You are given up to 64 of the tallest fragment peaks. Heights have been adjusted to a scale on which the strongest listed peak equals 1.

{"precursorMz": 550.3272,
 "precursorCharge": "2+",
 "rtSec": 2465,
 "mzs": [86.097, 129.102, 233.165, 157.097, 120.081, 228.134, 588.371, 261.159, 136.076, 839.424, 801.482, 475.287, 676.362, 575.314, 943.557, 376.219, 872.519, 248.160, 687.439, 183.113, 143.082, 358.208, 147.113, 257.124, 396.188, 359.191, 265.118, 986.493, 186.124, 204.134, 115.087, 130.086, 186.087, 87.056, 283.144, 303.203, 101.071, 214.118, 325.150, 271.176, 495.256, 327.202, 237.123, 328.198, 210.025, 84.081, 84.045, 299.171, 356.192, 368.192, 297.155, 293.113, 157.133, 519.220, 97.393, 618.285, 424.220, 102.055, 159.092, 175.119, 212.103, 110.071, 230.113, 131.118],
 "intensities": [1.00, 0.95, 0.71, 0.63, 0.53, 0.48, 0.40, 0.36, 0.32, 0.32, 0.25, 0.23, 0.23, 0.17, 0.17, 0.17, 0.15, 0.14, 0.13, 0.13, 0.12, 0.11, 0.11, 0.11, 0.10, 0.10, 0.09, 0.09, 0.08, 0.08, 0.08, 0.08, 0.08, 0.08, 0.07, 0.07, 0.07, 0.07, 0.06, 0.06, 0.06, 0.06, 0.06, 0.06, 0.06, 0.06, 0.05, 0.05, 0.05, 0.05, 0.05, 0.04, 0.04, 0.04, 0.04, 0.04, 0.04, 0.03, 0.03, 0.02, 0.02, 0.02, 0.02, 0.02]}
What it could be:
- GVAANVLVQTK, 0.99
Modified residues: none
Chemical formula: C48H86N14O15
Theoretical neutral mass: 1098.6397 Da
Matched intensity: 62%
Bond coverage: 9 of 10
Source protein: H15 domain-containing protein (PLOB_00043978, A0ABN8PKB8)
Residues: 164-174
Observed mass: 1098.640 Da
Ion assignments: y1 147.113 | y2 248.160 | y3 376.219 | y4 475.287 | y5 588.371 | y6 687.439 | y7 801.482 | y8 872.519 | y9 943.557 | b2 157.097 | b3 228.134 | b4 299.171 | y1-17 130.086 | y3-18 358.208 | y3-17 359.191 | b5-17 396.188 | b6-17 495.256 | a2 129.102 | a4 271.176 | internal AA-28 115.087 | internal AA 143.082 | internal AN 186.087 | internal NV-28 186.124 | internal QT-18 212.103 | internal NV 214.118 | internal QT 230.113 | internal AAN 257.124 | internal NVL 327.202 | internal VAAN 356.192 | Q-17 immonium 84.045 | K-17 immonium 84.081 | L/I immonium 86.097 | N immonium 87.056 | Q immonium 101.071
Likely co-fragmented peptide: IFYTGGSAVGK (2+, m/z 550.29): y2 204.134 | b2 261.159 | y3 303.203 | b3 424.220 | y7 575.314 | y8 676.362 | y9 839.424 | y10 986.493

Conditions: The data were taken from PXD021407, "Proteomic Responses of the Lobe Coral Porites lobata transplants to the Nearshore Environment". Taxonomy: Porites lobata. Recorded for this sample: material: coral fragment; extract: host S9 post-mitochondrial protein fraction, tryptic digest. Proteins were digested with trypsin. Instrument and fragmentation method: Q Exactive, HCD.